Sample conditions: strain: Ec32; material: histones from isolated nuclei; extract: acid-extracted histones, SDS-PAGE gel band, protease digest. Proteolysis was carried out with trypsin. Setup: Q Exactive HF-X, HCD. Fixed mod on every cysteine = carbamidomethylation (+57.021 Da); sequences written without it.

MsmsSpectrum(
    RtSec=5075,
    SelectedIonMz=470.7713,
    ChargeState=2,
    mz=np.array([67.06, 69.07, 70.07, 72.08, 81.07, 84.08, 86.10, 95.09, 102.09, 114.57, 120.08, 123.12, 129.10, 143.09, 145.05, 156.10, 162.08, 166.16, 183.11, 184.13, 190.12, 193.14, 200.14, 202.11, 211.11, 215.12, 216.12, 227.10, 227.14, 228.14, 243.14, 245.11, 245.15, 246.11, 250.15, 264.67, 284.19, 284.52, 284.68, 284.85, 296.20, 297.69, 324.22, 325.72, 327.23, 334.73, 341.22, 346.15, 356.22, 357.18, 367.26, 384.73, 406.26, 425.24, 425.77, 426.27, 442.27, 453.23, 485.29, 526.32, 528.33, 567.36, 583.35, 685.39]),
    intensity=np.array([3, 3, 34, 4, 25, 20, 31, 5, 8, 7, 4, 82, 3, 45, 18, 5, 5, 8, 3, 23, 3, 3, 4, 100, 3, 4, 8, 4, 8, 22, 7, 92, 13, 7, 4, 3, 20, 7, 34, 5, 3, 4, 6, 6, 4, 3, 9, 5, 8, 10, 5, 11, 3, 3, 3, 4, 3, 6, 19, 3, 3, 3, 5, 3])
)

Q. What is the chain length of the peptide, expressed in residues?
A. Its length is 8 residues.

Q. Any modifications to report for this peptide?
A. No, none to report.

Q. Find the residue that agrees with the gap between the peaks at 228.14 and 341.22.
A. The separation is 113.08, consistent with leucine or isoleucine (L/I) at residue mass 113.08.

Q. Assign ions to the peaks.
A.
  70.07 imm P
  86.10 imm L/I
  200.14 a2
  211.11 b2-NH3
  227.10 y2-H2O
  228.14 b2
  245.11 y2
  341.22 b3
  356.22 LEI internal
  357.18 NLE internal
  453.23 b4-NH3
  583.35 b5

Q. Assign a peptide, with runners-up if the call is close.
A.
* INLEILPE (0.98)

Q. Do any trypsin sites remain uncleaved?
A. Zero.

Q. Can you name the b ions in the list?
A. b2, b3 and b5.

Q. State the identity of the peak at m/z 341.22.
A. m/z 341.22 represents b3, namely the first 3 residues (INL), charge 1+.

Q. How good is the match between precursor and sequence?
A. The error is +0.4 ppm relative to the theoretical m/z of 470.7711.